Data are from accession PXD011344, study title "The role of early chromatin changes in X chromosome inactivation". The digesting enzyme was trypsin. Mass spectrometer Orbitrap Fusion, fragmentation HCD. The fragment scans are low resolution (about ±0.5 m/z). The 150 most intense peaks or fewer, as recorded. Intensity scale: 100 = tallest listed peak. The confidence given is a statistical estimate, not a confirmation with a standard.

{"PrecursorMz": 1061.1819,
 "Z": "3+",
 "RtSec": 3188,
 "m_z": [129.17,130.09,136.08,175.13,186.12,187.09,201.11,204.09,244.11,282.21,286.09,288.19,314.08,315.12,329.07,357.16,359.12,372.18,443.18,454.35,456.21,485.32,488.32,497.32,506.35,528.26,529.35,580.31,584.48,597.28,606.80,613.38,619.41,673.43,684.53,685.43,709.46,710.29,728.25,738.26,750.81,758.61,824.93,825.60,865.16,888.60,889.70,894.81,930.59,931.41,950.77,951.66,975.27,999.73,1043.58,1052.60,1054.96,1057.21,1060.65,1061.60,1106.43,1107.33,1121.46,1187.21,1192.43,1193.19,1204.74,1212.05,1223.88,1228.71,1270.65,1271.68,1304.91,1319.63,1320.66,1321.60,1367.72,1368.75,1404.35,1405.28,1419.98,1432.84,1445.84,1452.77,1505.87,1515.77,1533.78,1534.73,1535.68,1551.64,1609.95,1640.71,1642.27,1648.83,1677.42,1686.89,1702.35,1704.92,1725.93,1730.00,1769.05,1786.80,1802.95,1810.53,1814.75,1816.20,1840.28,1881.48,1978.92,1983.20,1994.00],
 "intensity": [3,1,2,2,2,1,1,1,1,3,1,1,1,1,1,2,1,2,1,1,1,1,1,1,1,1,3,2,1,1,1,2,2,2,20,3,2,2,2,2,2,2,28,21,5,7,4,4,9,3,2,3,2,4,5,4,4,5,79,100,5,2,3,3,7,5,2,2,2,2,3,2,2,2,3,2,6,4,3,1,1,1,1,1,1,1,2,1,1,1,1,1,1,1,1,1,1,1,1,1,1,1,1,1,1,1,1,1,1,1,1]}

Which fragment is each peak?
175.13: y1 +R | 529.35: y5 | 673.43: y7 +GS | 1270.65: y12 | 1367.72: y13 +P | 684.53: y13++ | 1551.64: y15 +PS | 1648.83: y16 +P | 824.93: y16++ | 1223.88: y24++ | 288.19: b3 +ADT | 580.31: b11++ | 1432.84: b14 +SGE | 1533.78: b15 +T | 244.11: y2-H2O | 1043.58: y10-NH3 | 930.59: y27-H2O+++ | 454.35: b5-H2O | 1228.71: b12-H2O | 1515.77: b15-H2O | 1052.60: b21-H2O++ | 136.08: immonium Y | 1271.68: y12 isotope | 1368.75: y13 isotope | 1534.73: b15 isotope

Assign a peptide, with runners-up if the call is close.
ADTSPTYVRAPSGETPPSPPLEEEGSPGLSR (0.99)

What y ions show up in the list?
y1, y5, y7, y12, y13, y15, y16 and y24.